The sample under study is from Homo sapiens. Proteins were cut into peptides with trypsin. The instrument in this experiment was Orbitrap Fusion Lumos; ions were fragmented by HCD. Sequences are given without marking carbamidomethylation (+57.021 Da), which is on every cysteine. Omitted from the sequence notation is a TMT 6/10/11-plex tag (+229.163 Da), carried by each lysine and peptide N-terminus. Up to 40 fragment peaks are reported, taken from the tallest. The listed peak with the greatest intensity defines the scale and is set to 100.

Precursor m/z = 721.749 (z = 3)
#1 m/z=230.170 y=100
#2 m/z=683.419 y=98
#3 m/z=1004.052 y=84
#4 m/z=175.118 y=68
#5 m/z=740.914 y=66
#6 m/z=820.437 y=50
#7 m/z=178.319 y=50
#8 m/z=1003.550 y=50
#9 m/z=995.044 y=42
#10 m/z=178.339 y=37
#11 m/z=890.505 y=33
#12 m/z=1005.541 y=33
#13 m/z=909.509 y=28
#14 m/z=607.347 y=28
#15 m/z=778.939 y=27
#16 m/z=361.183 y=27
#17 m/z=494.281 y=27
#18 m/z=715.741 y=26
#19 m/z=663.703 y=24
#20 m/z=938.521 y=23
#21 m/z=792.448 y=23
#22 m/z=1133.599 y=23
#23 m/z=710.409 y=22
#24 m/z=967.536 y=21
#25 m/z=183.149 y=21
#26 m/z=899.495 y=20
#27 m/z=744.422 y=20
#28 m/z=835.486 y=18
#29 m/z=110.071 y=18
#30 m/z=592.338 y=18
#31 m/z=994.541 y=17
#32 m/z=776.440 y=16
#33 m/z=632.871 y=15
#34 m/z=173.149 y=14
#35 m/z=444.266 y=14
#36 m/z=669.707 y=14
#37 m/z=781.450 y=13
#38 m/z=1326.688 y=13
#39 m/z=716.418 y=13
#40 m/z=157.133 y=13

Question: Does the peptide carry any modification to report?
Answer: No reportable modification.

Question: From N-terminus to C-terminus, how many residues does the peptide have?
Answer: It has 14 residues.

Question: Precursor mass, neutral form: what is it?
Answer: 2162.225 Da, which is the difference m/z − 1.00728 multiplied by 3.

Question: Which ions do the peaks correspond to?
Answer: 175.118 [y1], 683.419 [y6], 899.495 [y8], 710.409 [y10(2+)], 778.939 [y11(2+)], 835.486 [y12(2+)], 494.281 [b2], 744.422 [b4], 632.871 [b6(2+)], 740.914 [b8(2+)], 776.440 [b9(2+)], 938.521 [b12(2+)], 715.741 [p-H2O(3+)], 110.071 [imm(H)], 230.170 [cleaved tag]

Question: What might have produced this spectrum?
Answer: YTLHYKTDAPLNIR (confidence 0.99)

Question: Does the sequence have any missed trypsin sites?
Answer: The missed-cleavage count is 1, with no cut after K6.